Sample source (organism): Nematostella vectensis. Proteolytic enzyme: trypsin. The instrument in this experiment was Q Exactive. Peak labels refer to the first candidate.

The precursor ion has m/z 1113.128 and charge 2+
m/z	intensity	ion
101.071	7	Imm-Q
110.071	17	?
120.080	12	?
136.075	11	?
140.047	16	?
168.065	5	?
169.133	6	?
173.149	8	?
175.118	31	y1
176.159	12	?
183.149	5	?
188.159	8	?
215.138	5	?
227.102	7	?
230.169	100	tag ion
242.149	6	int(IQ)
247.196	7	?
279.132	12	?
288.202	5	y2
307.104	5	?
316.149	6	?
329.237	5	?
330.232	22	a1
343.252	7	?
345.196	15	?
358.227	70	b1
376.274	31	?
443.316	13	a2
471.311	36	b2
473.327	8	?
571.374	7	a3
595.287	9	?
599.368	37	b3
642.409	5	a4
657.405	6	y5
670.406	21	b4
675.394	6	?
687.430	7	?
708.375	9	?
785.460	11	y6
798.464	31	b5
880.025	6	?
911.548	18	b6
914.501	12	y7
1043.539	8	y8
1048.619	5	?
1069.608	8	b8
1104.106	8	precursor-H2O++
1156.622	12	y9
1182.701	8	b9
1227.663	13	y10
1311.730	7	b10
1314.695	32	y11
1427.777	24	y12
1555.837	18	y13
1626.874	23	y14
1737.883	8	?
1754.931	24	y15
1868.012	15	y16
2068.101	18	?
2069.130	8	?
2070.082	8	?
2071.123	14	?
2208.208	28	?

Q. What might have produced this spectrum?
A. [TMT6plex]-QIQAQISALEEQLQQIR
Confidence: 99%

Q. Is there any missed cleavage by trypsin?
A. Missed cleavages: none.

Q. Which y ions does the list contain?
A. y1, y2, y5, y6, y7, y8, y9, y10, y11, y12, y13, y14, y15 and y16.

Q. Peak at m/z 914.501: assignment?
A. m/z 914.501: y7, the last 7 residues (EQLQQIR), charge 1+.

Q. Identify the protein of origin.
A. Keratin, type I cytoskeletal 10 (KRT10, P13645, Homo sapiens), residues 406 to 422.